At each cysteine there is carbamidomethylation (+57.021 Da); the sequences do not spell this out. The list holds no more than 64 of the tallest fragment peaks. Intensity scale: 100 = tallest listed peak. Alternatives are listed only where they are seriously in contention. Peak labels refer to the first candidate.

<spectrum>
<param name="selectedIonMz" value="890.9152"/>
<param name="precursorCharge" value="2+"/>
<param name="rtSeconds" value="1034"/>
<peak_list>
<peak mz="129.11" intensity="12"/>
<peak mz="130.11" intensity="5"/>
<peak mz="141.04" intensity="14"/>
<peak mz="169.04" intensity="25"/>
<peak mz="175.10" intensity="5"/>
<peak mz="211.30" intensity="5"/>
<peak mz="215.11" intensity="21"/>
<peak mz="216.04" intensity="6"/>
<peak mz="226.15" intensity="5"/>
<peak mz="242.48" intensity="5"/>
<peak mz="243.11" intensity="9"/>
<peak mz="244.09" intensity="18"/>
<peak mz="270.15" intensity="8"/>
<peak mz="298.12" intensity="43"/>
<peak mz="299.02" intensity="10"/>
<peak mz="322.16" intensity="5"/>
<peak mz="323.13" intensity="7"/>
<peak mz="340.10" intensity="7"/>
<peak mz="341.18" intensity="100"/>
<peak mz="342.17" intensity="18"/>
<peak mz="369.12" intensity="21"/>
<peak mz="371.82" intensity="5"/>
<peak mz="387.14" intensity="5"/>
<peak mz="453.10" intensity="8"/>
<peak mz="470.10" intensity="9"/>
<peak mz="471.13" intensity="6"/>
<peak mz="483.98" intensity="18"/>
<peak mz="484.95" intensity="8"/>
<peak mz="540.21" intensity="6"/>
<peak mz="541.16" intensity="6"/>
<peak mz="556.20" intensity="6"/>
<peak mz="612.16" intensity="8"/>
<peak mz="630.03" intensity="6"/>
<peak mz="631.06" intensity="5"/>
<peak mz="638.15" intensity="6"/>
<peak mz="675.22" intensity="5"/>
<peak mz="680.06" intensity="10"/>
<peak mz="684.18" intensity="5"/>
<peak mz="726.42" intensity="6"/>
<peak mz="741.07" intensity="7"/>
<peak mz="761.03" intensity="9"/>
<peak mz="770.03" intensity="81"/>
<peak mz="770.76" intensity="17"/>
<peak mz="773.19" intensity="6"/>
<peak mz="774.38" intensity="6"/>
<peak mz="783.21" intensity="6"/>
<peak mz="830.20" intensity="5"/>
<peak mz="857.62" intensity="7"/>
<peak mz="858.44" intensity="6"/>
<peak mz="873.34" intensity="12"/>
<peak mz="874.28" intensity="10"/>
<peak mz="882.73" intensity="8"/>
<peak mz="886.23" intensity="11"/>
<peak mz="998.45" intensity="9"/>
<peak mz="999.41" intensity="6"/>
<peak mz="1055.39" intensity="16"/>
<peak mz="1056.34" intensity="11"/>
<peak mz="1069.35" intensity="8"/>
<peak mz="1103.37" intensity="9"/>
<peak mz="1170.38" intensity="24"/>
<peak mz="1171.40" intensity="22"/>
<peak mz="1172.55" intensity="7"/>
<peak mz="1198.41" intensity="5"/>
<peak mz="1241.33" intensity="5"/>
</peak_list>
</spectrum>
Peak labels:
244.09 y2
341.18 y3
470.10 y4
998.45 y10
1055.39 y11
1170.38 y12
770.03 y16^2
243.11 b2
340.10 b3
540.21 b5
726.42 b7
783.21 b8
129.11 y1-18
453.10 y4-17
761.03 y16-18^2
322.16 b3-18
215.11 a2
999.41 y10+i
1056.34 y11+i
1171.40 y12+i
Peptide matches:
#1 ELPAEAN[Deamidated]GGAEEAAEPPK (0.98)
Modifications: deamidation on N7 | Explained intensity: 49% | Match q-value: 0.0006 | Protein's organism: Drosophila melanogaster

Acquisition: Species listed for the study: Drosophila melanogaster and Homo sapiens. Sample details: strain: S2. Protease used: trypsin. The mass spectrometer used for acquisition was Orbitrap Fusion. Fragments were measured at unit resolution, so match them within 0.5 m/z.